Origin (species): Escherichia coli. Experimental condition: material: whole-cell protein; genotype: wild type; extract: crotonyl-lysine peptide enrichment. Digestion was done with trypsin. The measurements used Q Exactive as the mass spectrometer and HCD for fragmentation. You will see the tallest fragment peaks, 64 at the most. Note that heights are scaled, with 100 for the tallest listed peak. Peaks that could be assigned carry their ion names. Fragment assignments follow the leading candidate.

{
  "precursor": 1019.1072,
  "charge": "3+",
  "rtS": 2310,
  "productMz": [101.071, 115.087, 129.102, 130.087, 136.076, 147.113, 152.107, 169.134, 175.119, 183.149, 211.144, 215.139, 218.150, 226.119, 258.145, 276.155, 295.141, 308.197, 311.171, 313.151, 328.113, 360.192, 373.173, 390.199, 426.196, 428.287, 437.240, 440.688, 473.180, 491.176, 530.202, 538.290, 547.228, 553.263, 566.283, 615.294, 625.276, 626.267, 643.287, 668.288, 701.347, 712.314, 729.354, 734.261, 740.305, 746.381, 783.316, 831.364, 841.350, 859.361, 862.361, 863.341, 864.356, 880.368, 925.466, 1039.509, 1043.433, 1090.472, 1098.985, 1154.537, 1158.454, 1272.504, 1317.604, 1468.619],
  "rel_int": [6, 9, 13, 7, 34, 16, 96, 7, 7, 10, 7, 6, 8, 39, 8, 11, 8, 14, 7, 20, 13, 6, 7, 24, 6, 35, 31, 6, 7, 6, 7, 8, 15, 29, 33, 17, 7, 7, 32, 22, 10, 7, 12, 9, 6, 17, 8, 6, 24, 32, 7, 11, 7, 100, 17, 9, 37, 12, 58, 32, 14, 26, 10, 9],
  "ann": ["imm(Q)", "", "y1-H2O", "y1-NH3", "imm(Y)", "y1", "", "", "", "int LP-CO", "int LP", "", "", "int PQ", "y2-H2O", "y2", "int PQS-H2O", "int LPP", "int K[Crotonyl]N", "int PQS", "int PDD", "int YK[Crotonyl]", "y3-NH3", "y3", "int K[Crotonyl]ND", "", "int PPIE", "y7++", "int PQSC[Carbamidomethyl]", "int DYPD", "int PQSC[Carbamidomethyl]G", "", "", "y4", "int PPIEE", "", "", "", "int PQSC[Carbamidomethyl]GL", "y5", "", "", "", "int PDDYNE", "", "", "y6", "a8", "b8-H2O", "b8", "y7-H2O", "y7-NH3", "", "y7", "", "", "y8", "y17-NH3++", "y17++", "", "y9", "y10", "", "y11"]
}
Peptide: DTPQSC[Carbamidomethyl]GLPPIEEYK[Crotonyl]NDYPDDYNEK (99%)
Chemical formula: C133H191N31O50S; Monoisotopic mass: 3054.3077 Da; Intensity explained: 69%; Bonds covered: 12 of 24; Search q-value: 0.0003